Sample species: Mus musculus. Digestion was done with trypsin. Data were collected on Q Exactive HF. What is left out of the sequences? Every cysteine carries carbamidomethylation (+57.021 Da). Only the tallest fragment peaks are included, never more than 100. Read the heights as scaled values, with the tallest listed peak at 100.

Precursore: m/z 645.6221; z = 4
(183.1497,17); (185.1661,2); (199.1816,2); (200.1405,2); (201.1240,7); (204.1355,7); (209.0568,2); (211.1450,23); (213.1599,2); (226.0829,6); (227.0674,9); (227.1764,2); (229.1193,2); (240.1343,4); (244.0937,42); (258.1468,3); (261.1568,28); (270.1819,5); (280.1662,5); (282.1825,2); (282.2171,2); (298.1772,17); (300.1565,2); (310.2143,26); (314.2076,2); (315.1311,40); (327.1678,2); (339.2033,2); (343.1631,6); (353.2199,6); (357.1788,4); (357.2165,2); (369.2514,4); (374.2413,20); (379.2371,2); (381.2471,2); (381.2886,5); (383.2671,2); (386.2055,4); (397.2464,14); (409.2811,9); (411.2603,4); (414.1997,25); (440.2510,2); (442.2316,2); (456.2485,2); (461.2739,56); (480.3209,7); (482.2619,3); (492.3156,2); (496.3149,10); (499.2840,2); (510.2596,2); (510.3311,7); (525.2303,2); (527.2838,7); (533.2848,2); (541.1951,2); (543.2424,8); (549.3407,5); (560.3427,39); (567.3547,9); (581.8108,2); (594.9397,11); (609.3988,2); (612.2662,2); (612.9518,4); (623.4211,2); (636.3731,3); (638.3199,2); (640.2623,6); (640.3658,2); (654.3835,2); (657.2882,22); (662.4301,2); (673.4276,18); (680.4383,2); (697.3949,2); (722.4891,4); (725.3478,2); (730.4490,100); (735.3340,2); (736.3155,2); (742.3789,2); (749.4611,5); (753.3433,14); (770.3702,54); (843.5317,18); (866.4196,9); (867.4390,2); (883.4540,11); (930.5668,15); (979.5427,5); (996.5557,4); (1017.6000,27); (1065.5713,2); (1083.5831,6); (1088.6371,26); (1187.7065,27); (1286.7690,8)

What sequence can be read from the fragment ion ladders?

Charge 4+ and m/z 645.6221 put the neutral mass of the precursor at 2578.459 Da.

We read the y series from the C-terminus, starting from water plus a proton (19.018):
y2 204.1355: +185.1177 = a gap consistent with G + K
y3 261.1568: +57.0213 = G
y4 374.2413: +113.0845 = L/I
y5 461.2739: +87.0326 = S
y6 560.3427: +99.0688 = V
y7 673.4276: +113.0849 = L/I
y8 730.4490: +57.0214 = G
y9 843.5317: +113.0827 = L/I
y10 930.5668: +87.0351 = S
y11 1017.6000: +87.0332 = S
y12 1088.6371: +71.0371 = A
y13 1187.7065: +99.0694 = V
y14 1286.7690: +99.0625 = V
From the last y ion to the intact peptide (MH+): 1292.70 = unidentified residues

Reading the b ions from the N-terminus, with a proton (1.007) as the start:
b2 244.0937: +243.0864 = a gap consistent with D + Q, or E + N, or G + W
b3 315.1311: +71.0374 = A
b4 414.1997: +99.0686 = V
b5 543.2424: +129.0427 = E
b6 657.2882: +114.0458 = N
b7 770.3702: +113.0820 = L/I
b8 883.4540: +113.0838 = L/I

b 883.4540 plus y 1286.7690 differs from the neutral mass plus two protons by 410.25 = unidentified residues

Sequence with mass gaps: <gap 243.0864>AVENLL<gap 410.25>VVASSLGLVSLG<gap 185.1177>. Leu and Ile weigh the same, so both are written L.

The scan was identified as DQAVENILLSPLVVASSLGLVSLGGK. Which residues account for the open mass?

DQ accounts for the 243.0864 gap (calc. 243.086).
LSPL accounts for the 410.25 gap (calc. 410.253).
GK accounts for the 185.1177 gap (calc. 185.116).
The whole peptide comes to 2578.458 Da, against 2578.459 measured.

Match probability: 0.99
Explained peaks: y2 = 204.14, y3 = 261.16, y4 = 374.24, y5 = 461.27, y6 = 560.34, y7 = 673.43, y8 = 730.45, y9 = 843.53, y10 = 930.57, y11 = 1017.60, y12 = 1088.64, y13 = 1187.71, y14 = 1286.77, b2 = 244.09, b3 = 315.13, b4 = 414.20, b5 = 543.24, b6 = 657.29, b7 = 770.37, b8 = 883.45, y4-NH3 = 357.22, b2-H2O = 226.08, b2-NH3 = 227.07, b5-H2O = 525.23, b6-NH3 = 640.26, b7-NH3 = 753.34, b10-H2O = 1065.57, a4 = 386.21, a7 = 742.38, internal PL-CO = 183.15, internal LV-CO = 185.17, internal IL-CO = 199.18, internal LS = 201.12, internal PL = 211.15, internal LV = 213.16, internal IL = 227.18, internal VE = 229.12, internal VAS-H2O = 240.13, internal VAS = 258.15, internal VVA = 270.18, internal LSP-H2O = 280.17, internal LSP = 298.18, internal AVE = 300.16, internal PLV = 310.21, internal LLS = 314.21, internal VEN = 343.16, internal ENI = 357.18, internal LVVA = 383.27, internal SPLV = 397.25, internal PLVV = 409.28, internal LLSP = 411.26, internal VENI = 456.25, internal PLVVA = 480.32, internal PLVVAS = 567.35